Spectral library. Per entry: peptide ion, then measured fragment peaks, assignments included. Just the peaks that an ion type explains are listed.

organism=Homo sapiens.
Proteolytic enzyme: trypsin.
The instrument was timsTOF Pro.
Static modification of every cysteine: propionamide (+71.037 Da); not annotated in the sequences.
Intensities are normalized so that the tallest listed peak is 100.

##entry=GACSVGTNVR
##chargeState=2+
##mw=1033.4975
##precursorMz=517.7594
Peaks
489.27[20] = y4
546.30[72] = y5
645.37[54] = y6
732.40[100] = y7
906.45[14] = y8
Confidence in the match: very high, 99%

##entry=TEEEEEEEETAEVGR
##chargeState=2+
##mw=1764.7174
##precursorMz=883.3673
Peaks
231.10[34] = b2
331.21[38] = y3
360.14[43] = b3
460.26[88] = y4
489.18[44] = b4
531.29[48] = y5
600.21[38] = b5-H2O
618.22[53] = b5
632.34[82] = y6
729.25[40] = b6-H2O
747.27[33] = b6
761.38[100] = y7
768.32[74] = y13++
858.29[13] = b7-H2O
874.35[47] = precursor-H2O++
876.31[44] = b7
890.42[76] = y8
1019.46[83] = y9
1134.40[30] = b9
1148.50[37] = y10
1217.44[13] = b10-H2O
1277.54[21] = y11
1288.47[14] = b11-H2O
Confidence in the match: very high, 99%